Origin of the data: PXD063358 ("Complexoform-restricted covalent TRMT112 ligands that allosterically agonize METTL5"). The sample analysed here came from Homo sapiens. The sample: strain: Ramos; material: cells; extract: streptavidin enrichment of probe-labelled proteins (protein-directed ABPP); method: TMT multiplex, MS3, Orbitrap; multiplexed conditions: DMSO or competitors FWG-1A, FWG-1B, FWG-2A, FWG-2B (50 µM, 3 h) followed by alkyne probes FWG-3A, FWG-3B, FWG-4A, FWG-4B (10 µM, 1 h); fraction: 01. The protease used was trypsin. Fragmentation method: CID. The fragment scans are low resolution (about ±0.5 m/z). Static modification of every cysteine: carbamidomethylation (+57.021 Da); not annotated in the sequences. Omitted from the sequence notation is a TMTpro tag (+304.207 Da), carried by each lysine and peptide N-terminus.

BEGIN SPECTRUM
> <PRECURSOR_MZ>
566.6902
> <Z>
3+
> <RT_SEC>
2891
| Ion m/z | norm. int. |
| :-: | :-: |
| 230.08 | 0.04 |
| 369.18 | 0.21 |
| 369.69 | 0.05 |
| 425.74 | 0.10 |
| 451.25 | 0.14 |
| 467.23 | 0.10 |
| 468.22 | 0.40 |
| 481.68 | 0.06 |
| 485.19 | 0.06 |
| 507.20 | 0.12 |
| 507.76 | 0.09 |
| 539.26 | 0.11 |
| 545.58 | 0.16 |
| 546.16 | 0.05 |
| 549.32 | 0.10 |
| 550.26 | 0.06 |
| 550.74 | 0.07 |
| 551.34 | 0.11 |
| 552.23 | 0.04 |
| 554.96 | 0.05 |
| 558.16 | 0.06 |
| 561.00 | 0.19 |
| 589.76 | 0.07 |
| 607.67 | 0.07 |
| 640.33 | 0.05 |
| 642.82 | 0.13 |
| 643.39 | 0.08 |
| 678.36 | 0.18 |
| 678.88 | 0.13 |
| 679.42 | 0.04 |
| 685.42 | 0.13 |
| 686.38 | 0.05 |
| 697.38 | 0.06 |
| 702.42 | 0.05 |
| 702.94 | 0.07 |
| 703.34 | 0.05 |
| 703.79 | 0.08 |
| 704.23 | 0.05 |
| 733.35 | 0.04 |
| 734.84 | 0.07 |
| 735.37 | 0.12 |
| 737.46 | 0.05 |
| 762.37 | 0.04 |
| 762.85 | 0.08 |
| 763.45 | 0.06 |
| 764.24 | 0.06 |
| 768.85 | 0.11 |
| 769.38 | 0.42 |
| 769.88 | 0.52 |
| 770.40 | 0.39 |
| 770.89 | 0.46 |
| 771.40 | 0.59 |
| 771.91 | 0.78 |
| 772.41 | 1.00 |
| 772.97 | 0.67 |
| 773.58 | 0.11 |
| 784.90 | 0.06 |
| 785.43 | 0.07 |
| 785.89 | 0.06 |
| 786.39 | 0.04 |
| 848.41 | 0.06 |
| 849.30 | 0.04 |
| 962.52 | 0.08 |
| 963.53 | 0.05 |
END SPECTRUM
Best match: KLYSIAAPAR
Assignment confidence: 0.90
Could also be: none
Modified residues: only the fixed ones
Molecular formula: C66[13C]14H134N16[15N]4O19
Theoretical neutral mass: 1697.0485 Da
Error: +0.1 ppm
Share of listed intensity explained: 16%
Protein: Lysophosphatidylserine lipase ABHD12 (ABHD12, Q8N2K0)
Species: Homo sapiens
Observed mass: 1697.049 Da
Fragment ions:
  369.18 b1 2+
  425.74 b2 2+
  485.19 y5
  507.20 b3 2+
  551.34 b4 2+
  561.00 prec-H2O 3+
  642.82 b6 2+
  678.36 b7 2+
  685.42 y7
  686.38 y7 13C
  737.46 b1
  762.85 b9 2+
  848.41 y8
  849.30 y8 13C